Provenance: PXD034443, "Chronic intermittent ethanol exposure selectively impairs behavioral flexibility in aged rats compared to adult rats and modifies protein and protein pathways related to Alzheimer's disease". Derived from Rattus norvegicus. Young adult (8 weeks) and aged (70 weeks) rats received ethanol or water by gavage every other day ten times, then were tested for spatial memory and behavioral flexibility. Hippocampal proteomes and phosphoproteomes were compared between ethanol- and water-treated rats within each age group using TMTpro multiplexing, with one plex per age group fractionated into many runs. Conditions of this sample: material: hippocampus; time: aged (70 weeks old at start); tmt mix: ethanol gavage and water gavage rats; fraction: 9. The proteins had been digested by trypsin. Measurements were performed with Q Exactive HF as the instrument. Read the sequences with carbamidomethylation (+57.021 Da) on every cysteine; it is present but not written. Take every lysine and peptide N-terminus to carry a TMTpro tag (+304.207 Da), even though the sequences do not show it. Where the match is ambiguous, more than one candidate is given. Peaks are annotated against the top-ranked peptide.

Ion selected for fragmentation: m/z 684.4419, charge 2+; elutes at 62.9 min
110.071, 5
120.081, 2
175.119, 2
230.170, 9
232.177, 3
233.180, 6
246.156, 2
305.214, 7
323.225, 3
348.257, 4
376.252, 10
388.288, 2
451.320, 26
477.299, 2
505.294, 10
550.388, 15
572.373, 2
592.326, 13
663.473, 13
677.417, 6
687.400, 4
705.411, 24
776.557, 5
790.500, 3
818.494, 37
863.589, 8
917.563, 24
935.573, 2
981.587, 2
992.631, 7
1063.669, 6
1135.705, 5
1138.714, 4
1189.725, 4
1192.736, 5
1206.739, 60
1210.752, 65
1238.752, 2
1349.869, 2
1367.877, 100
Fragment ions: 1367.88 -> precursor, 818.49 -> b5, 451.32 -> y1, 917.56 -> b6, 705.41 -> b4, 550.39 -> y2, 592.33 -> b3, 663.47 -> y3, 376.25 -> b1, 505.29 -> b2, 863.59 -> y5, 305.21 -> tag ion, 992.63 -> y6, 677.42 -> a4, 776.56 -> y4, 687.40 -> b4-H2O, 348.26 -> a1, 790.50 -> a5, 477.30 -> a2
Rank 1: AESLLVK [very strong]
PTMs: only the fixed ones
Formula: C50[13C]14H112N10[15N]4O17
Mass error: +0.8 ppm
Bond coverage: 6 of 6
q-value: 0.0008
Species: Rattus norvegicus
Observed mass: 1366.869 Da